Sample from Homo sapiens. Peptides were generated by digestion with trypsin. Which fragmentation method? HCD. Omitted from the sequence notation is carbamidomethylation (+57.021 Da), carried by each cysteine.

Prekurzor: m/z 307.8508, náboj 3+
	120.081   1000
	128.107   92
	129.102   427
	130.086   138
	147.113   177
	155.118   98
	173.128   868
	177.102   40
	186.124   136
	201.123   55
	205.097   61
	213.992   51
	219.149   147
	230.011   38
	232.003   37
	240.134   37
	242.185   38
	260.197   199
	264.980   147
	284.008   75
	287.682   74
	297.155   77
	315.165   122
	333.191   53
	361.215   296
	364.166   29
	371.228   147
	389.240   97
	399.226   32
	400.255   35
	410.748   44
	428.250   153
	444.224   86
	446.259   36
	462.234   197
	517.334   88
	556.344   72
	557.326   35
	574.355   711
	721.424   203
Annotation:
- y1 +K, 147.113
- y2 +L, 260.197
- y3 +E, 389.240
- y4 +K, 517.334
- y5 +G, 574.355
- y5++, 287.682
- y6 +F, 721.424
- y6++, 361.215
- y7++ +V, 410.748
- b2 +TV, 201.123
- y1-H2O, 129.102
- y1-NH3, 130.086
- y2-H2O, 242.185
- y3-H2O, 371.228
- y5-H2O, 556.344
- y5-NH3, 557.326
- a2, 173.128
- int FG-CO, 177.102
- int GK, 186.124
- int FG, 205.097
- int GKE-H2O, 297.155
- int GKE, 315.165
- int FGK, 333.191
- int GKEL, 428.250
- int FGKE, 462.234
- imm F, 120.081
Best match: TVFGKELK
Confidence in the match: 99%
Chemical formula: C43H72N10O12 | Calculated mass: 920.5331 Da | Matched intensity: 85% | From protein: Protein Wnt-7a (WNT7A, O00755) | Organism: Homo sapiens | Residues whose order the peaks leave open: none